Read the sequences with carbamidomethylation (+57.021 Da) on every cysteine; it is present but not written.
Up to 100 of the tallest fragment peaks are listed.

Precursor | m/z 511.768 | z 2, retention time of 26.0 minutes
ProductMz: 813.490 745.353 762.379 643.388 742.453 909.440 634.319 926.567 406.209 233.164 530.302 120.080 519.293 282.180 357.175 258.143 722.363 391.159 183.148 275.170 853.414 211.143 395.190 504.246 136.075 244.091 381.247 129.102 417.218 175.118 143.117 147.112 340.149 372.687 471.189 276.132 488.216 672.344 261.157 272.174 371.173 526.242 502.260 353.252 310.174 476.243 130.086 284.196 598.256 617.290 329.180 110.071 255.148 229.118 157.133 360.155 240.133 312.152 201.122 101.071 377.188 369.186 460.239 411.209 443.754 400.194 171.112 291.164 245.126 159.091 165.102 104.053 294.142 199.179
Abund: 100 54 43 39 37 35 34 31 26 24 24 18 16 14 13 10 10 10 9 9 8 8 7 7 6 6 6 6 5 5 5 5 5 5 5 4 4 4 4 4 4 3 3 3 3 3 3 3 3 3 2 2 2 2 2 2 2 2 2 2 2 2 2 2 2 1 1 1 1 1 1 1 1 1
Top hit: LFQDIMQK
P(correct): 99%
Chemical formula: C46H75N11O13S | Calculated mass: 1021.5267 Da | Matched intensity: 47% | Cleavages seen: 7 of 7 | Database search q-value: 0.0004 | Precursor neutral mass: 1021.521 Da
Labelled peaks: 101.071 -> immonium Q; 104.053 -> immonium M; 120.080 -> immonium F; 129.102 -> y1-H2O; 130.086 -> y1-NH3; 147.112 -> y1; 201.122 -> int(DI-CO); 229.118 -> int(DI); 233.164 -> a2; 244.091 -> int(QD); 258.143 -> y2-NH3; 261.157 -> b2; 275.170 -> y2; 276.132 -> int(FQ); 357.175 -> int(QDI); 360.155 -> int(DIM); 372.687 -> y6-H2O(2+); 391.159 -> int(FQD); 406.209 -> y3; 488.216 -> int(QDIM); 504.246 -> b4; 519.293 -> y4; 617.290 -> y5-NH3; 634.319 -> y5; 745.353 -> y6-NH3; 762.379 -> y6; 909.440 -> y7

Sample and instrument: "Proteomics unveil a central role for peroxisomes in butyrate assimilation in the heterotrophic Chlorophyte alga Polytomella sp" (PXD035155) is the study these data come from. The sample was prepared from Polytomella sp. SAG 198.80. The sample: strain: SAG 198.80; material: cells; medium: HAP medium with acetate (1 gC/L); time: exponential growth phase. Digestion was done with trypsin. Spectra from Q Exactive HF.